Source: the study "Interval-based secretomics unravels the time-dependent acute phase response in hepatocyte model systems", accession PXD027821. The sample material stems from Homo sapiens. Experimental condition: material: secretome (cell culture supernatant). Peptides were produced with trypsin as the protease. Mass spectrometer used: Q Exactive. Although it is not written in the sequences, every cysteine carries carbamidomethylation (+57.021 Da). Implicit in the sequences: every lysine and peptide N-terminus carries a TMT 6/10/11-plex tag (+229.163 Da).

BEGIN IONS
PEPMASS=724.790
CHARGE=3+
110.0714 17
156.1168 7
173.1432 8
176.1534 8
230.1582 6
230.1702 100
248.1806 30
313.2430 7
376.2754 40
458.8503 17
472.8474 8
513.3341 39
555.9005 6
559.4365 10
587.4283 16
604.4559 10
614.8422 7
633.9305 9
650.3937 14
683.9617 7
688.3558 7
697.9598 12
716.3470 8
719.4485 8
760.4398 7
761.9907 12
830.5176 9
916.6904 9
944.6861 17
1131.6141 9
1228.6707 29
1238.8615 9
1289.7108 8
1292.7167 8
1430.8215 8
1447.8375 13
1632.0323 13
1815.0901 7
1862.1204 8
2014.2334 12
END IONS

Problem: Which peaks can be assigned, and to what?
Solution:
tag ion 230.1702
y1 376.2754
y2 513.3341
y8 1228.6707
b2 944.6861
imm(H) 110.0714
b1 587.4283
y3 650.3937
b6(2+) 697.9598
b7(2+) 761.9907
a1 559.4365
a2 916.6904
b8(2+) 830.5176
b5(2+) 633.9305
y7 1131.6141
b2(2+) 472.8474
int(PPQQQH) 716.3470
y8(2+) 614.8422
y4-H2O 760.4398

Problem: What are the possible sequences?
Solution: KKPPQQQHHK [firm]